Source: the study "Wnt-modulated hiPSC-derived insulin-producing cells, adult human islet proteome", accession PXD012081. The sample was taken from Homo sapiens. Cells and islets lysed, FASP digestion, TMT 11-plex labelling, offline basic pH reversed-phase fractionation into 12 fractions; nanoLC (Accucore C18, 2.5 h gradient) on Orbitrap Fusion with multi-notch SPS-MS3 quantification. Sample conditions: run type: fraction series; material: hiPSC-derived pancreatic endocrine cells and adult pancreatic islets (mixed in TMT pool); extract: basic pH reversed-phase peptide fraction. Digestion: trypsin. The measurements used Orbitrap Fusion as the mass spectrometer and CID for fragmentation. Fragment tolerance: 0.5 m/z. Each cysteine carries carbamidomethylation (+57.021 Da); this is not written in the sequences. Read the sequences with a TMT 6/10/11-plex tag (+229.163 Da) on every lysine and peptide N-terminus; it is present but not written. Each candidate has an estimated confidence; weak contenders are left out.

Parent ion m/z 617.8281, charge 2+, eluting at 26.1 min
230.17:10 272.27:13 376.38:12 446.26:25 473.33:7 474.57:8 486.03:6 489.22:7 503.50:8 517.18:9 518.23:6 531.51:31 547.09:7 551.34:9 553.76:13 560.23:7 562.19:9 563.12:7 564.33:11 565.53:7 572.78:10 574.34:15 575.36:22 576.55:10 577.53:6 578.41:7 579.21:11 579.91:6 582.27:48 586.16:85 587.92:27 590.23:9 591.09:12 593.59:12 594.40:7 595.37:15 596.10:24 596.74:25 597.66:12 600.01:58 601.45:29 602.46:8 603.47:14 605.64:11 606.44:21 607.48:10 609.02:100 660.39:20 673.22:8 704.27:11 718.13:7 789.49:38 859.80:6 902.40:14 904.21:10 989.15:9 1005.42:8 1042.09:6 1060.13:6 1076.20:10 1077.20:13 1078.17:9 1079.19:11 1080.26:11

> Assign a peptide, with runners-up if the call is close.
* TAEEELSAR 0.99

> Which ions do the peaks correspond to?
y4 = 446.26; y5 = 575.36; y6 = 704.27; b3 = 531.51; b4 = 660.39; b5 = 789.49; b6 = 902.40; a3 = 503.50; precursor-18^2 = 609.02; y5 M+1 = 576.55

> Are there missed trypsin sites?
Missed cleavages: none.

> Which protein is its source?
Bridge-like lipid transfer protein family member 2 (BLTP2, Q14667), residues 1430 to 1438.

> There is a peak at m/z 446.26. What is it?
That's y4 at m/z 446.26, in other words the last 4 residues (LSAR), charge 1+.

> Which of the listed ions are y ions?
y4, y5 and y6.